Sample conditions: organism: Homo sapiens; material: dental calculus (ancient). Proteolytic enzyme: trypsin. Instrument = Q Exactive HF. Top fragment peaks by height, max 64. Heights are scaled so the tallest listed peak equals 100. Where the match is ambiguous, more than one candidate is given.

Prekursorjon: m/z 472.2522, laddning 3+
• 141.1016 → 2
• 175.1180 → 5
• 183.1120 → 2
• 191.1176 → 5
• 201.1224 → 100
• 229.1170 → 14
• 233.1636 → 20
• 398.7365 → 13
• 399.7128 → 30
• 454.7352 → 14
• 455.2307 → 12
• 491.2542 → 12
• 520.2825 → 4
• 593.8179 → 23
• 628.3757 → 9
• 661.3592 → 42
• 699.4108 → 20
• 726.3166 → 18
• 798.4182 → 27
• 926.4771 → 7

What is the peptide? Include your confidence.
  DLFIQHGLTTNR (99%)

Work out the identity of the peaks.
201.1224 -> a2, 661.3592 -> y6, 399.7128 -> y7^2+, 798.4182 -> y7, 593.8179 -> y10^2+, 229.1170 -> b2, 454.7352 -> y8-H2O^2+, 455.2307 -> y8-NH3^2+, 491.2542 -> y4, 926.4771 -> y8, 175.1180 -> y1, 520.2825 -> y9^2+

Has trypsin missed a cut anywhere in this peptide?
No missed sites.

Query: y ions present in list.
y1, y4, y6, y7, y8, y9 and y10.